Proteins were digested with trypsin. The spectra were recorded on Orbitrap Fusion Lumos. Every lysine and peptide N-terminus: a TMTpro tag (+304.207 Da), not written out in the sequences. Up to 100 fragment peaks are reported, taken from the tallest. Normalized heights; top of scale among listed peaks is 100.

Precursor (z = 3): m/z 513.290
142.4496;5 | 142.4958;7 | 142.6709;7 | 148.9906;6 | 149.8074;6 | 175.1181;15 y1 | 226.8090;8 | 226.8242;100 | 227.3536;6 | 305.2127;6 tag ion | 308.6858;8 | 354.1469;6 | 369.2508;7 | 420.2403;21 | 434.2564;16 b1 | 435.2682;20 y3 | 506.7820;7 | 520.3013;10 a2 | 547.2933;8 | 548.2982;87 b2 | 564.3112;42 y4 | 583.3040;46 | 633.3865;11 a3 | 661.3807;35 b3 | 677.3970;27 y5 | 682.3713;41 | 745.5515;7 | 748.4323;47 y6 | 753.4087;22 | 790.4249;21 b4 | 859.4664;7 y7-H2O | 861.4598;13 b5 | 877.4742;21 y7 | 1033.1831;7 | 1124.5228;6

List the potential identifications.
ENLEAIEFLR - 0.99

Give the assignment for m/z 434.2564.
The peak at m/z 434.2564 is the ion b1, which here means the first residue (E), charge 1+.

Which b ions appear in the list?
b1, b2, b3, b4 and b5.

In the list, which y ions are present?
y1, y3, y4, y5, y6 and y7.

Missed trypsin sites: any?
No missed sites.